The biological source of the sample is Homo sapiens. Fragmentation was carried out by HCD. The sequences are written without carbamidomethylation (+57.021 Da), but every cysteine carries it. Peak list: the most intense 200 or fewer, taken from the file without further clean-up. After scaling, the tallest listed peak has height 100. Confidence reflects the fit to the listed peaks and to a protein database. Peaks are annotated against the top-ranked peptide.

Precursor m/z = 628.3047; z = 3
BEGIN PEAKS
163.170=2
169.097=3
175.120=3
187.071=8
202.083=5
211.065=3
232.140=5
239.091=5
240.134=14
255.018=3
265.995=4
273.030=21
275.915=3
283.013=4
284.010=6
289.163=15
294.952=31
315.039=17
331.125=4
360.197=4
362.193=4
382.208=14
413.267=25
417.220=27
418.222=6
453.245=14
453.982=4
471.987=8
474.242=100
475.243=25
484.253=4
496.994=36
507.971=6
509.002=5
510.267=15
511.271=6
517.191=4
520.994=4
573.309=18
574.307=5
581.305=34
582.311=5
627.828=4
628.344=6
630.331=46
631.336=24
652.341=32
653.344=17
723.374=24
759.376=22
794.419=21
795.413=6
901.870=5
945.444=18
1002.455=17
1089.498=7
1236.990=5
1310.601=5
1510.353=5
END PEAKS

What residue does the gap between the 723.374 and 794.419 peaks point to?
For a gap of 71.045, the match is alanine (A), with residue mass 71.037.

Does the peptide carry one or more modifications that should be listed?
No.

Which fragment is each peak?
- 169.10: b2
- 175.12: y1
- 187.07: int(GE)
- 202.08: int(SGG)
- 232.14: y2
- 240.13: b3
- 289.16: y3
- 331.13: int(SGGE)
- 360.20: y4
- 382.21: b5
- 417.22: y5
- 418.22: y5 isotope
- 453.25: b6
- 474.24: y6
- 475.24: y6 isotope
- 510.27: b7
- 511.27: b7 isotope
- 573.31: y7
- 574.31: y7 isotope
- 581.31: b8
- 582.31: b8 isotope
- 630.33: y8
- 631.34: y8 isotope
- 652.34: b9
- 653.34: b9 isotope
- 723.37: b10
- 759.38: y9
- 794.42: b11
- 945.44: y11
- 1002.46: y12
- 1089.50: y13
- 1310.60: b17

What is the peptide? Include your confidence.
PAAAAAGAAAASGGEEGVGGAGGR, probability 0.99